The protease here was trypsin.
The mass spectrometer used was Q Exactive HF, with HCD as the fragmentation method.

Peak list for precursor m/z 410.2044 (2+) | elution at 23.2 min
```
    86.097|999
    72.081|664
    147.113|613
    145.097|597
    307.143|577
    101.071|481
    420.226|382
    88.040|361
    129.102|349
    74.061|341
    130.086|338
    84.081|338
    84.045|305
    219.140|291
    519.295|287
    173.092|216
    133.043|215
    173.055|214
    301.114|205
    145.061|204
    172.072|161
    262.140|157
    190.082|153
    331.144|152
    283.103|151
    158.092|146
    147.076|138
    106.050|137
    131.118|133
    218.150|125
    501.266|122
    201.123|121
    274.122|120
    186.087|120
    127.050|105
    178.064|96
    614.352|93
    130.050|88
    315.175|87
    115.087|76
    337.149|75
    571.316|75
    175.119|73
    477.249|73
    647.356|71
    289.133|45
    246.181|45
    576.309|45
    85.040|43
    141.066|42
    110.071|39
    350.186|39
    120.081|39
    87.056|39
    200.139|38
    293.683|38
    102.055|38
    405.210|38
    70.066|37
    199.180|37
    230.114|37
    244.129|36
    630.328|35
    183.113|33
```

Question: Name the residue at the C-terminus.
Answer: That is lysine (K).

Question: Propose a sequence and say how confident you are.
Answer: DGQVLC[Carbamidomethyl]K
Confidence in the match: very high, 99%

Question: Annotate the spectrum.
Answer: immonium L/I 86.097, immonium V 72.081, y1 147.113, y2 307.143, immonium Q 101.071, y3 420.226, a1 88.040, y1-H2O 129.102, y1-NH3 130.086, immonium K-NH3 84.081, immonium Q-NH3 84.045, y4 519.295, immonium C(cam) 133.043, b2 173.055, b3 301.114, a2 145.061, b3-H2O 283.103, internal GQ-CO 158.092, internal LC[Carbamidomethyl] 274.122, internal GQ 186.087, y5 647.356, y2-H2O 289.133, y5-NH3 630.328

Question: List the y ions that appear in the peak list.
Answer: y1, y2, y3, y4 and y5.